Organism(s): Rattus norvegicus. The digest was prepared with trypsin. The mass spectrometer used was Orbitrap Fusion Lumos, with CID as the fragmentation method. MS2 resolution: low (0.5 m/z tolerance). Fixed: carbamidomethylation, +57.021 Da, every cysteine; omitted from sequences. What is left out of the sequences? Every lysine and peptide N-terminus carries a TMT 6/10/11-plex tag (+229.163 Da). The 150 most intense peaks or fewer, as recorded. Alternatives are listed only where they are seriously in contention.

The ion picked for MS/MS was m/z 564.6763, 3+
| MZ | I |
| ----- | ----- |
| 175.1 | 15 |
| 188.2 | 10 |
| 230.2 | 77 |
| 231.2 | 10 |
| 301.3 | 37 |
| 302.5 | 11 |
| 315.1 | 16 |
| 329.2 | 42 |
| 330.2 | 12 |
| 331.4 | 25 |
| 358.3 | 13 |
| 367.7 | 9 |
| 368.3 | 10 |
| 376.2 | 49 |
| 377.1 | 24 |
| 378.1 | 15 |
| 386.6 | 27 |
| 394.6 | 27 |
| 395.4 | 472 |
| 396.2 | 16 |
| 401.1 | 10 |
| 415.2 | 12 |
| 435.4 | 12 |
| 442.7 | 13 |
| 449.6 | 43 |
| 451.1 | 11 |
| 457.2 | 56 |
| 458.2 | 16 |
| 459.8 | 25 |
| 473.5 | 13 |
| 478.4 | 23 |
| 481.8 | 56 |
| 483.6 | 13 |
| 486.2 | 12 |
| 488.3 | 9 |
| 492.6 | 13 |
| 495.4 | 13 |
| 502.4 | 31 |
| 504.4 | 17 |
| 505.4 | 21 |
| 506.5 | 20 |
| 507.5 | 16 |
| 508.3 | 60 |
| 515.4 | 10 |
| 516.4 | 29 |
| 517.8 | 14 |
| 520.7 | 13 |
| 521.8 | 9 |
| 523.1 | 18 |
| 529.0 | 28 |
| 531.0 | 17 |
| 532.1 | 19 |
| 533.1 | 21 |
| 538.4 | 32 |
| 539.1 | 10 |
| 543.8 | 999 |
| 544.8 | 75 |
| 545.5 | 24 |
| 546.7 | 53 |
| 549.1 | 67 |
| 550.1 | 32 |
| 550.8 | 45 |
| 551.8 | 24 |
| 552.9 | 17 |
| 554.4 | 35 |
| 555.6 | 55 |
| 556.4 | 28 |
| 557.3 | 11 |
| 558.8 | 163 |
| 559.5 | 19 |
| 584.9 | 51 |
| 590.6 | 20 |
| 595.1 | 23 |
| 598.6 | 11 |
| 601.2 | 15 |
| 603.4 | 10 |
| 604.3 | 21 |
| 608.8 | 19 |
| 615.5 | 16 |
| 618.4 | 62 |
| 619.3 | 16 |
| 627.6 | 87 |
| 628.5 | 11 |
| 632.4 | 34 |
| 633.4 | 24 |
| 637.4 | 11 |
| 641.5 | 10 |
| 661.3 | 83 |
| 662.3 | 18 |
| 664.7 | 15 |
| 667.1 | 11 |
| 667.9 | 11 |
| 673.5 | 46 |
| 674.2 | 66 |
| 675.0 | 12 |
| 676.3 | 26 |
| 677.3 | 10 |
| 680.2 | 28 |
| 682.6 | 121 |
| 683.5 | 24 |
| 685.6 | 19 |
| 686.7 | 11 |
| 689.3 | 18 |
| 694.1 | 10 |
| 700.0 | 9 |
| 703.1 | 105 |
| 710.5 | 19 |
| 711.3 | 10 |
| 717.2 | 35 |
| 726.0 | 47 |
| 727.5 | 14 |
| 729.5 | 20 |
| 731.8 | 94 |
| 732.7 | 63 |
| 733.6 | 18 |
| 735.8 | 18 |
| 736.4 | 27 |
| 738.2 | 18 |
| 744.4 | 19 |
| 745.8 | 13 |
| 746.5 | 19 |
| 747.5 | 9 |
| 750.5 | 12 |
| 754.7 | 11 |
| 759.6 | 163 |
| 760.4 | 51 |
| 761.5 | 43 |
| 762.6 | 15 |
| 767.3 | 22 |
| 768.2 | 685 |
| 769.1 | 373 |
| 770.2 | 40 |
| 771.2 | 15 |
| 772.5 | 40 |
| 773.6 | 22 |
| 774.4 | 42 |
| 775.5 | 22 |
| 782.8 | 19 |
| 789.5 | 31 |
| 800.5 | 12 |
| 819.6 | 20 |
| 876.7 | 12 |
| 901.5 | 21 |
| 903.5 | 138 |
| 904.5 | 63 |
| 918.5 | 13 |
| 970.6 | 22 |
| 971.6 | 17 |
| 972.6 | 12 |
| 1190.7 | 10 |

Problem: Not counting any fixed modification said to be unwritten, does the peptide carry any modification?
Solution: The answer is no.

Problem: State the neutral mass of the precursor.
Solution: 1691.007 Da, calculated as (m/z − 1.00728) × 3.

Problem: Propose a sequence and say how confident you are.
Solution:
1. VQFGIESGKLR (prob. 99%)

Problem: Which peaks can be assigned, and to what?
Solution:
329.2  b1
395.4  y5(2+)
457.2  b2
458.2  b2+i
459.8  y6(2+)
516.4  y7(2+)
558.8  prec-18(3+)
604.3  b3
618.4  y9(2+)
627.6  y3-18
628.5  y3-18+i
661.3  b4
662.3  b4+i
682.6  y10(2+)
703.1  b9(2+)
759.6  b10(2+)
774.4  b5
775.5  b5+i
789.5  y5
903.5  b6
904.5  b6+i

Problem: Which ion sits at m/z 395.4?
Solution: m/z 395.4 = y5(2+); the last 5 residues (SGKLR), charge 2+.

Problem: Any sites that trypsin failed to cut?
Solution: 1, namely after K9.

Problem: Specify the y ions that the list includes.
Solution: y5, y6, y7, y9 and y10.

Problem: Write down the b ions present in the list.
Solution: b1, b2, b3, b4, b5, b6, b9 and b10.